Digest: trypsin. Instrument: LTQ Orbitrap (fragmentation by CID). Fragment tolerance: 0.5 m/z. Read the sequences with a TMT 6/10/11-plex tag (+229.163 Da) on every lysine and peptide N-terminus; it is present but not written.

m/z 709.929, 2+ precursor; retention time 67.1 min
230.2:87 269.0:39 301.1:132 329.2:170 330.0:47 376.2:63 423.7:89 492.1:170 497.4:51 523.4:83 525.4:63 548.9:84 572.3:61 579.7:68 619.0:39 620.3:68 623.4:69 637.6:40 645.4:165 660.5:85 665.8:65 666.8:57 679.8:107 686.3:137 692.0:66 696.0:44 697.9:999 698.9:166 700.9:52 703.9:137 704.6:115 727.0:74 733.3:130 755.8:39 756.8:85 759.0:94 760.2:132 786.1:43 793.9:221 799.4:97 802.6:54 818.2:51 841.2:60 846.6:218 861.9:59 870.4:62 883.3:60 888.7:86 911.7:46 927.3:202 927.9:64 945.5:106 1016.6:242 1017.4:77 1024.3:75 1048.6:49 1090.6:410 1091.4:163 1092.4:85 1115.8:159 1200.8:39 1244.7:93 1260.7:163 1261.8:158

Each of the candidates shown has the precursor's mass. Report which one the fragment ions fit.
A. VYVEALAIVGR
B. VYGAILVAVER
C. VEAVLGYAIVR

B.

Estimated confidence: very high
Annotation: y10 at 1090.6; b8 at 1016.6; b1 at 329.2; b2 at 492.1; y10 isotope at 1091.4; b9 at 1115.8; y6 at 686.3; a1 at 301.1; b5 at 733.3; b7 at 945.5; y7 at 799.4; b10 at 1244.7; b4 at 620.3; y8 at 870.4; parent-H2O++ at 700.9